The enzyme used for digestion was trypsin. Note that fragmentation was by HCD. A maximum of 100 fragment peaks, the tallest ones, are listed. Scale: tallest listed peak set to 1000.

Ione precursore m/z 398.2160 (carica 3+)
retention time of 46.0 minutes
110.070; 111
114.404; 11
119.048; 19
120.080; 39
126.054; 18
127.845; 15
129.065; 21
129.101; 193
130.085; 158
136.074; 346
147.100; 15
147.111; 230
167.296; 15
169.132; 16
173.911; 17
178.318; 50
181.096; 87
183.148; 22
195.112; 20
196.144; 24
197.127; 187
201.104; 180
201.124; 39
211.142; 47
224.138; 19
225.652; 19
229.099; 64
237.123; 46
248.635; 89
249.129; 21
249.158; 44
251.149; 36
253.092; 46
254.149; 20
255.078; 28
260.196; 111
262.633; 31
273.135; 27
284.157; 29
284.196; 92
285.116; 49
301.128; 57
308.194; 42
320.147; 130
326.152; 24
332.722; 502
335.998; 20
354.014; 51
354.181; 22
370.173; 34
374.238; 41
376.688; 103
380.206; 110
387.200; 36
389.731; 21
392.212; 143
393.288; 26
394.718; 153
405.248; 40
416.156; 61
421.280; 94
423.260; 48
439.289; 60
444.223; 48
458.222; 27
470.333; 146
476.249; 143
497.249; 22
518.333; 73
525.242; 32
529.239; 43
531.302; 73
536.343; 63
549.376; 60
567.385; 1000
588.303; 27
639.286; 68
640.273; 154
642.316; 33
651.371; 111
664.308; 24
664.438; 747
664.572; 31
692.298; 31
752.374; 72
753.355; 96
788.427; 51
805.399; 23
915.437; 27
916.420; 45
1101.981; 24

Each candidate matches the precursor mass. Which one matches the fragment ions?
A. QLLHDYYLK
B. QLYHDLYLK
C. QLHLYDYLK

Answer: B (QLYHDLYLK). The number of matched b and y ions is 4 for A, 8 for B and 4 for C.

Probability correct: 99%
Interpreted peaks: H immonium (110.070); y1-18 (129.101); y1-17 (130.085); Y immonium (136.074); y1 (147.111); b2-18 (224.138); y2 (260.196); b4-18(2+) (262.633); b5-18(2+) (320.147); b6-18(2+) (376.688); b3-18 (387.200); prec-18(3+) (392.212); y6(2+) (394.718); y3-18 (405.248); internal YHD (416.156); y3 (423.260); b7-18(2+) (458.222); y7(2+) (476.249); y4-18 (518.333); b4-17 (525.242); internal LYHD (529.239); y4 (536.343); b5-18 (639.286); b5-17 (640.273); y5 (651.371); b6-18 (752.374); b6-17 (753.355); y6 (788.427); b7-18 (915.437); b7-17 (916.420)